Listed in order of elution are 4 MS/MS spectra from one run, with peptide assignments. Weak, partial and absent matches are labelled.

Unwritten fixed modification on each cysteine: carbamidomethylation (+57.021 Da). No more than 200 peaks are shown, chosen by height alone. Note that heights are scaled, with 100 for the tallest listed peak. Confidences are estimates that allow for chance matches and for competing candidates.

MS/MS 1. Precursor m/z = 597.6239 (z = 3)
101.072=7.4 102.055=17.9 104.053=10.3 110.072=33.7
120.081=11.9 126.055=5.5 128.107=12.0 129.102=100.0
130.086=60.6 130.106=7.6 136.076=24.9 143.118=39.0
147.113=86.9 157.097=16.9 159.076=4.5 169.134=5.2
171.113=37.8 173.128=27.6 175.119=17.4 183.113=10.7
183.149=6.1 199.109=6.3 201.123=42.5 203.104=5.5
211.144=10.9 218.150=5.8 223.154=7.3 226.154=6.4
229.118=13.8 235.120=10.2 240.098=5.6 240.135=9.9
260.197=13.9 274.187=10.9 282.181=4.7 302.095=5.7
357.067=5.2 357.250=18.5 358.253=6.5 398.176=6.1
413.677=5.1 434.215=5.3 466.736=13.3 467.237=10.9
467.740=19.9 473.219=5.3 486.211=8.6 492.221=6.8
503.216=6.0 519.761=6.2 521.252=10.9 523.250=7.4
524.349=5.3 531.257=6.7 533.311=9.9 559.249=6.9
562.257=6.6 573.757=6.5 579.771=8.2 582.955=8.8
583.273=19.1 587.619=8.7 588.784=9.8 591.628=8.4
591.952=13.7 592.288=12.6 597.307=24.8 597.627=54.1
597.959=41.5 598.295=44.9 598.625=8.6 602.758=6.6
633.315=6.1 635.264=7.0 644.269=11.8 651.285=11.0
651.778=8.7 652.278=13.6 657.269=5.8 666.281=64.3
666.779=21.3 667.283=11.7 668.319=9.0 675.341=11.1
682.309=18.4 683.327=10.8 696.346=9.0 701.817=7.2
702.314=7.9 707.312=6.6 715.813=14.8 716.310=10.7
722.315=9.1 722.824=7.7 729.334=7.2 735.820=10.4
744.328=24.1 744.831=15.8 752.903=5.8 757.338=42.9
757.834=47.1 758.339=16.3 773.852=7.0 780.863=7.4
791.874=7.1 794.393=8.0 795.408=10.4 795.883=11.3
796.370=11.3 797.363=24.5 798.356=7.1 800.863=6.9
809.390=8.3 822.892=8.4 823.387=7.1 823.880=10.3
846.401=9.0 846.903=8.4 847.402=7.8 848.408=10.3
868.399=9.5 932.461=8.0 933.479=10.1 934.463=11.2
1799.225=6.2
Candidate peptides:
* VTVQHGSPATEGEVTLK with a calcium ion in place of two protons (+37.947 Da); the site is not settled (weak)
Peak annotations: 147.11 -> y1 +K; 260.20 -> y2 +L; 682.31 -> y13++; 795.88 -> y15++ +VQ; 846.40 -> y16++ +T; 201.12 -> b2 +VT; 666.28 -> b13++; 715.81 -> b14++ +V; 822.89 -> b16++ +TL; 129.10 -> y1-H2O; 130.09 -> y1-NH3; 398.18 -> y7-H2O++; 183.11 -> b2-H2O; 282.18 -> b3-H2O; 657.27 -> b13-H2O++; 707.31 -> b14-NH3++; 757.34 -> b15-H2O++; 757.83 -> b15-NH3++; 173.13 -> a2; 591.63 -> prec-H2O+++; 591.95 -> prec-NH3+++; 597.63 -> prec+++; 101.07 -> immonium Q; 102.06 -> immonium E; 110.07 -> immonium H; 130.11 -> y1-H2O 13C; 592.29 -> prec-NH3+++ 13C; 597.96 -> prec+++ 13C; 598.30 -> prec+++ 13C2; 598.63 -> prec+++ 13C3; 666.78 -> b13++ 13C; 667.28 -> b13++ 13C2; 716.31 -> b14++ 13C; 758.34 -> b15-NH3++ 13C; 823.39 -> b16++ 13C; 846.90 -> y16++ 13C; 847.40 -> y16++ 13C2

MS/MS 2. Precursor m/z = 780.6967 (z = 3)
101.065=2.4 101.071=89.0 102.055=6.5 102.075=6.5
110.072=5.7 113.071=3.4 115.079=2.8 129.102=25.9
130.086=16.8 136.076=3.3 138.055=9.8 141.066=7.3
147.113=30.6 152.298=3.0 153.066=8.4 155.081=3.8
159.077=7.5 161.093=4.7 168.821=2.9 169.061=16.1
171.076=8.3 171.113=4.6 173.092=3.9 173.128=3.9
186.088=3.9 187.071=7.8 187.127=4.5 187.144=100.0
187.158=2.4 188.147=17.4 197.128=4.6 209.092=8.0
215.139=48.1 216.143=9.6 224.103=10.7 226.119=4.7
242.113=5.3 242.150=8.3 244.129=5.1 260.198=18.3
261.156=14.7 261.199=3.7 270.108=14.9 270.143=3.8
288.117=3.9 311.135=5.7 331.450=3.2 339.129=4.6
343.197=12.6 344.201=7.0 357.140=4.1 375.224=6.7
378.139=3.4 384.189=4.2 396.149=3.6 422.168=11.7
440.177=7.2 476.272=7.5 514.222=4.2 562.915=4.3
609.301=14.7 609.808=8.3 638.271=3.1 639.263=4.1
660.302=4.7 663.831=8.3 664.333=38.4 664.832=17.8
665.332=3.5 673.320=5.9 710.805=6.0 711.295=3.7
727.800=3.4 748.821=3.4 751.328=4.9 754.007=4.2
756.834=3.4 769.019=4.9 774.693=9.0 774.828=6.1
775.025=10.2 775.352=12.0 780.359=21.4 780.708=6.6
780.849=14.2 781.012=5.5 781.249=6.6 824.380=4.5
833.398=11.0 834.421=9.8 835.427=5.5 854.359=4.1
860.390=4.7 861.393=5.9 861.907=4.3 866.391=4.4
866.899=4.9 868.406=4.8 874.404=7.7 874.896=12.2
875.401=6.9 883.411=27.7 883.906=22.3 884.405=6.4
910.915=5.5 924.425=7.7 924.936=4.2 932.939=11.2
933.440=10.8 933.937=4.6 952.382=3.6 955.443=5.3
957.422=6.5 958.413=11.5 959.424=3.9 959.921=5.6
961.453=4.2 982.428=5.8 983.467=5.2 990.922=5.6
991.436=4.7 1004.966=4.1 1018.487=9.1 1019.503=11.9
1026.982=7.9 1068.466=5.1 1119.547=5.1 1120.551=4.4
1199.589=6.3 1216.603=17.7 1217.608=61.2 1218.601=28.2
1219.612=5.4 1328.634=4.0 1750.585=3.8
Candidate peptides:
* EGTSTVTVQSPSGGQHLFEVNK, carrying a calcium ion in place of two protons (+37.947 Da) at an undetermined site (weak)
Peak annotations: 147.11 -> y1 +K; 261.16 -> y2 +N; 924.43 -> y7; 883.41 -> y16++; 932.94 -> y17++ +V; 983.47 -> y18++ +T; 1026.98 -> y19++ +S; 187.07 -> b2 +EG; 288.12 -> b3 +T; 990.92 -> b19++; 129.10 -> y1-H2O; 130.09 -> y1-NH3; 244.13 -> y2-NH3; 343.20 -> y3-NH3; 710.81 -> y13-NH3++; 774.83 -> y14-NH3++; 824.38 -> y15-NH3++; 874.40 -> y16-H2O++; 874.90 -> y16-NH3++; 169.06 -> b2-H2O; 270.11 -> b3-H2O; 357.14 -> b4-H2O; 982.43 -> b19-NH3++; 102.06 -> a1; 159.08 -> a2; 774.69 -> prec-H2O+++; 224.10 -> internal PSG-H2O; 242.11 -> internal PSG; 101.07 -> immonium Q; 110.07 -> immonium H; 102.08 -> immonium Q 13C; 775.03 -> prec-H2O+++ 13C; 875.40 -> y16-NH3++ 13C; 883.91 -> y16++ 13C; 884.41 -> y16++ 13C2; 933.44 -> y17++ 13C; 933.94 -> y17++ 13C2

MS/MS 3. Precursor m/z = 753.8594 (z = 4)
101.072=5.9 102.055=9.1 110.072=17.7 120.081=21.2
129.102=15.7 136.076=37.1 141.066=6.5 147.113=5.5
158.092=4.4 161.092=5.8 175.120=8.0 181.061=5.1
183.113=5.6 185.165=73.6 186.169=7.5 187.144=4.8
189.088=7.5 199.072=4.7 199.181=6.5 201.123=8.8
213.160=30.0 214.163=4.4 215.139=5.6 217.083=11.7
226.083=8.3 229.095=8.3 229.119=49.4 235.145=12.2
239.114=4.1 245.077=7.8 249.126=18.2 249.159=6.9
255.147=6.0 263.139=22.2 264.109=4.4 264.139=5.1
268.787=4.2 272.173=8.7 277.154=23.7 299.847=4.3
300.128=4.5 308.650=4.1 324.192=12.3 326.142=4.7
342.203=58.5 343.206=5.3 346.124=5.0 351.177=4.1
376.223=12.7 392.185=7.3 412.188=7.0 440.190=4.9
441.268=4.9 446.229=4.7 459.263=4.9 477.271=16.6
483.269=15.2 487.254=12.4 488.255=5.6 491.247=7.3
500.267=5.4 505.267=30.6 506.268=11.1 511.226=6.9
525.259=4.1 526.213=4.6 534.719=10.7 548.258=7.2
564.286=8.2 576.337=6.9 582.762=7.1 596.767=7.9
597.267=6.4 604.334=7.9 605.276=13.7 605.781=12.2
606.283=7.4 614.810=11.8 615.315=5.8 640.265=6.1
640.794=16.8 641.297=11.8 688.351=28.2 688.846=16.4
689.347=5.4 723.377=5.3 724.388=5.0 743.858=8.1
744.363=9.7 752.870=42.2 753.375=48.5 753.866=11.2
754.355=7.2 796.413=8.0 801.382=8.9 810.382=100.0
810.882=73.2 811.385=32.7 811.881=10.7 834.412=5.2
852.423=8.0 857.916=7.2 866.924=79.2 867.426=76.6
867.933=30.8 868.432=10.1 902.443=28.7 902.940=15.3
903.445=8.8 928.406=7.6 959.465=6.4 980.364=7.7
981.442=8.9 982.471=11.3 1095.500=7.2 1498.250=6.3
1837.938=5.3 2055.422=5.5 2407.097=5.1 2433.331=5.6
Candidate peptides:
* LVSTHNAEENNALDEFTQWSSRPNPR (very strong)
Peak annotations: 175.12 -> y1 +R; 272.17 -> y2 +P; 483.27 -> y4 +PN; 500.27 -> y8++; 564.29 -> y9++ +Q; 614.81 -> y10++ +T; 688.35 -> y11++ +F; 810.38 -> y13++ +DE; 866.92 -> y14++ +L; 902.44 -> y15++ +A; 959.47 -> y16++ +N; 213.16 -> b2 +LV; 723.38 -> b7; 852.42 -> b8 +E; 1095.50 -> b10 +EN; 548.26 -> b10++; 605.28 -> b11++ +N; 640.79 -> b12++ +A; 158.09 -> y1-NH3; 255.15 -> y2-NH3; 796.41 -> y7-NH3; 982.47 -> y8-NH3; 491.25 -> y8-H2O++; 743.86 -> y12-H2O++; 744.36 -> y12-NH3++; 801.38 -> y13-H2O++; 857.92 -> y14-H2O++; 834.41 -> b8-H2O; 596.77 -> b11-NH3++; 185.17 -> a2; 753.87 -> prec++++; 161.09 -> internal ST-CO; 189.09 -> internal ST; 201.12 -> internal LD-CO; 217.08 -> internal DE-CO; 229.10 -> internal NN; 229.12 -> internal LD; 239.11 -> internal TH; 245.08 -> internal DE; 300.13 -> internal NNA; 440.19 -> internal STHN; 101.07 -> immonium Q; 102.06 -> immonium E; 110.07 -> immonium H; 120.08 -> immonium F; 186.17 -> a2 13C; 214.16 -> b2 13C; 597.27 -> b11-NH3++ 13C; 605.78 -> b11++ 13C; 606.28 -> b11++ 13C2; 615.32 -> y10++ 13C; 641.30 -> b12++ 13C; 810.88 -> y13++ 13C; 811.39 -> y13++ 13C2; 811.88 -> y13++ 13C3; 867.43 -> y14++ 13C; 867.93 -> y14++ 13C2; 868.43 -> y14++ 13C3; 902.94 -> y15++ 13C; 903.45 -> y15++ 13C2

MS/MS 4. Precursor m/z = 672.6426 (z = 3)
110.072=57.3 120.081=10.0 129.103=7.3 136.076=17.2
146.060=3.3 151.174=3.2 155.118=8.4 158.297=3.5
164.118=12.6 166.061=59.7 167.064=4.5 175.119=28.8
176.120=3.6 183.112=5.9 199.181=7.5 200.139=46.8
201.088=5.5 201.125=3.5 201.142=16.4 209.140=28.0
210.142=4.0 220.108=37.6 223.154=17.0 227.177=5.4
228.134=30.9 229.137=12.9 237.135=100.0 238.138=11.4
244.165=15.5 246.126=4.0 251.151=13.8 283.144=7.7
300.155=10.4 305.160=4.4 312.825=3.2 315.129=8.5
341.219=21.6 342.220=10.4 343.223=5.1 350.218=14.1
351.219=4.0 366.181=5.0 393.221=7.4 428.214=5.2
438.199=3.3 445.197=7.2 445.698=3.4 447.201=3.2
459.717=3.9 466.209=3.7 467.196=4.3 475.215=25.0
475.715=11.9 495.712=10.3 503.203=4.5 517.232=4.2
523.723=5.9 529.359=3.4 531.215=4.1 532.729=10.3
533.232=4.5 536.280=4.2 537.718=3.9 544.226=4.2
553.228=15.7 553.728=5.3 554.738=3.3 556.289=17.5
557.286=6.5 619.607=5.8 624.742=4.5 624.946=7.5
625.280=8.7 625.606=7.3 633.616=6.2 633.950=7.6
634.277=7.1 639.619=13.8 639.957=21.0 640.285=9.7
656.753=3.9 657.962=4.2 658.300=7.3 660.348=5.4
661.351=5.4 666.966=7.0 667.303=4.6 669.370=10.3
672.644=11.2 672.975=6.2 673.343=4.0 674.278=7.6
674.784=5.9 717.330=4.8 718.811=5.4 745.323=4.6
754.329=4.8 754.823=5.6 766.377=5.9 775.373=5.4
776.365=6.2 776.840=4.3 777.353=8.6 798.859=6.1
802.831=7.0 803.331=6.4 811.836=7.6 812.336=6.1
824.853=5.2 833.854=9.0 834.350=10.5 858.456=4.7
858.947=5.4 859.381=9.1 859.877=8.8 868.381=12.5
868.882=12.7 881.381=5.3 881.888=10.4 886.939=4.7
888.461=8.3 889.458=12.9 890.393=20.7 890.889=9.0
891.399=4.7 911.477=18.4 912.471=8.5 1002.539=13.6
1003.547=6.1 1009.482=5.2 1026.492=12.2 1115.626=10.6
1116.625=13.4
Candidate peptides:
* VHLDAITSDDAGNIYAFR with a calcium ion in place of two protons (+37.947 Da); the site is not settled (strong)
Peak annotations: 175.12 -> y1 +R; 393.22 -> y3 +AF; 556.29 -> y4 +Y; 669.37 -> y5 +I; 911.48 -> y8 +AGN; 1026.49 -> y9 +D; 833.85 -> y15++; 890.39 -> y16++ +L; 639.62 -> y17+++ +H; 237.14 -> b2 +VH; 350.22 -> b3 +L; 536.28 -> b5 +DA; 495.71 -> b9++; 553.23 -> b10++ +D; 674.28 -> b13++ +AGN; 305.16 -> y2-NH3; 766.38 -> y6-NH3; 1009.48 -> y9-NH3; 624.74 -> y11-H2O++; 824.85 -> y15-H2O++; 881.38 -> y16-H2O++; 881.89 -> y16-NH3++; 544.23 -> b10-H2O++; 209.14 -> a2; 666.97 -> prec-NH3+++; 672.64 -> prec+++; 300.16 -> internal LDA; 110.07 -> immonium H; 120.08 -> immonium F; 136.08 -> immonium Y; 210.14 -> a2 13C; 238.14 -> b2 13C; 351.22 -> b3 13C; 553.73 -> b10++ 13C; 639.96 -> y17+++ 13C; 640.29 -> y17+++ 13C2; 667.30 -> prec-NH3+++ 13C; 672.98 -> prec+++ 13C; 674.78 -> b13++ 13C; 834.35 -> y15++ 13C; 890.89 -> y16++ 13C

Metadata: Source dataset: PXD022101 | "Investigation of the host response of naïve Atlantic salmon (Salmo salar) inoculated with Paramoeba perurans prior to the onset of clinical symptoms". Source species: Salmo salar. Serum diluted in Tris/SDS buffer, reduced with DTT, FASP clean-up, iodoacetamide alkylation, trypsin digestion, C18 StageTip desalting; 60 min C18 nanoLC gradient, Q Exactive data-dependent top-12 HCD, label-free. Recorded for this sample: material: blood serum. Proteins were digested with trypsin. The mass spectrometer used was Q Exactive, with HCD as the fragmentation method.